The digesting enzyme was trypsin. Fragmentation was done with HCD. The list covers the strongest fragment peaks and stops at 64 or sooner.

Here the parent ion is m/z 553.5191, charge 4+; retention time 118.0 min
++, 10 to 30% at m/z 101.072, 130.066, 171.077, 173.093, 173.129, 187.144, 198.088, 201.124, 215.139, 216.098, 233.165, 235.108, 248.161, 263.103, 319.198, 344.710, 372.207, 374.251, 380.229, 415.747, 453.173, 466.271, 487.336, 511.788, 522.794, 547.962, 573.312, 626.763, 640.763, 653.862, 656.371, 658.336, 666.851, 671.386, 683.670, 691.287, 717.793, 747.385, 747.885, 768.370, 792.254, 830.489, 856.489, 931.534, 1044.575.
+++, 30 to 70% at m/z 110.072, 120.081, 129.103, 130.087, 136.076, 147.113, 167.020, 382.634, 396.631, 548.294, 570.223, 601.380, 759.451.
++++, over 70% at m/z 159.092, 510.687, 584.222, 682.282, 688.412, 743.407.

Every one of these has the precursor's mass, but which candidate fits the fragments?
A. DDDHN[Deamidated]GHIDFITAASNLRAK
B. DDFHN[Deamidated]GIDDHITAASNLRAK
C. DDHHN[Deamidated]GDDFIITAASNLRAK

DDDHN[Deamidated]GHIDFITAASNLRAK, labeled A.

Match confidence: 99%
Marked peaks: 110.072 [imm H], 120.081 [imm F], 129.103 [y1-H2O], 130.087 [y1-NH3], 147.113 [y1], 173.093 [int(TA)], 187.144 [int(IT-CO)], 201.124 [y2-NH3], 215.139 [int(IT)], 235.108 [int(DF-CO)], 263.103 [int(DF)], 344.710 [y6++], 374.251 [y3], 380.229 [y7++], 396.631 [b7++], 415.747 [y8++], 453.173 [b8++], 466.271 [y9++], 487.336 [y4], 510.687 [b9++], 584.222 [b10++], 601.380 [y5], 640.763 [b11++], 653.862 [y12++], 671.386 [y6-NH3], 682.282 [b12-H2O++], 688.412 [y6], 691.287 [b12++], 759.451 [y7], 792.254 [b7], 830.489 [y8], 931.534 [y9]
Probable second peptide in the scan: QSIWTSTISSHLATK, 3+, precursor 553.96. Ions: 216.098 [b2], 248.161 [y2], 319.198 [y3], 656.371 [y6], 743.407 [y7], 856.489 [y8], 1044.575 [y10]